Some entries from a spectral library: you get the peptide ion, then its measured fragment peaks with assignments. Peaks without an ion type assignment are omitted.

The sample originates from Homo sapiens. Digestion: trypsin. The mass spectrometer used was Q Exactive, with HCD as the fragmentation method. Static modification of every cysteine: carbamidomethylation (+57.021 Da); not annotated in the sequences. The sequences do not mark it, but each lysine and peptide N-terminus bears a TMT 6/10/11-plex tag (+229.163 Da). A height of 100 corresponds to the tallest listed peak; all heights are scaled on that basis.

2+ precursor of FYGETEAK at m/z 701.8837
120.08 2 imm F
136.08 5 imm Y
230.17 100 tag ion
349.24 16 a1
376.27 31 y1
377.24 30 b1
447.31 20 y2
512.31 6 a2
540.30 12 b2
576.35 5 y3
597.32 5 b3
677.40 11 y4
698.37 6 a4
726.36 11 b4
806.44 2 y5
827.41 6 b5
863.47 12 y6
956.45 13 b6
1009.48 2 b7-H2O
1026.53 18 y7
Chance of being right: 0.99

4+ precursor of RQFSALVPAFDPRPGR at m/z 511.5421
120.08 7 imm F
141.10 5 internal-PA-CO
169.10 8 internal-PA
175.12 7 y1
230.17 17 tag ion
254.16 7 internal-PR
283.16 9 y5-NH3++
291.68 100 y5++
312.17 3 y3-NH3
316.17 3 internal-PAF
329.19 23 y3
374.72 2 b4++
410.24 11 b5++
431.19 9 internal-PAFD
466.78 14 b6++
516.31 7 b7++
582.35 3 y5
731.40 4 b11++
791.47 3 a5
801.46 2 b5-H2O
802.44 4 b5-NH3
819.47 6 b5
904.56 8 a6
915.53 3 b6-NH3
932.55 9 b6
1003.62 9 a7
1031.62 6 b7
Chance of being right: 0.99